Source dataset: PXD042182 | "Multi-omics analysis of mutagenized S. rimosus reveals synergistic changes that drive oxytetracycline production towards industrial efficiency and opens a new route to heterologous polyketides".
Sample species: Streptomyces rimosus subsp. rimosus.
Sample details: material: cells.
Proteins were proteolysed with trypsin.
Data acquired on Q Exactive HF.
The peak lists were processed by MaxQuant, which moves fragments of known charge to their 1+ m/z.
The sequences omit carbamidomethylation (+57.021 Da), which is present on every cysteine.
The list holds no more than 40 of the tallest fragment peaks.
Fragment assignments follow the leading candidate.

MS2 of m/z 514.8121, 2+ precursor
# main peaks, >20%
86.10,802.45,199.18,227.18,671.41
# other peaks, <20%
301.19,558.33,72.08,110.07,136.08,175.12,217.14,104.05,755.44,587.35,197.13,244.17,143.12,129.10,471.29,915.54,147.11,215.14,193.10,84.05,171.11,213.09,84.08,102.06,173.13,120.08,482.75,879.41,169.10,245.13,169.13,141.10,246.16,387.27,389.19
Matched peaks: y1 = 147.11 | y2 = 244.17 | y3 = 301.19 | y7 = 671.41 | y8 = 802.45 | y9 = 915.54 | b2 = 227.18 | b5 = 558.33 | y1-H2O = 129.10 | a2 = 199.18 | internal GI-CO = 143.12 | internal GI = 171.11 | internal LM-CO = 217.14 | internal LM = 245.13 | internal MLSG = 389.19 | K-NH3 immonium = 84.08 | L/I immonium = 86.10 | M immonium = 104.05
Candidate peptides:
1. LLMLSGIGPK - very strong
Error: -0.3 ppm
Protein match: Choline oxidase (codA, A0ABY3YZV9)
Precursor neutral mass: 1027.610 Da
Order taken from the database: L4-S5, G6-I7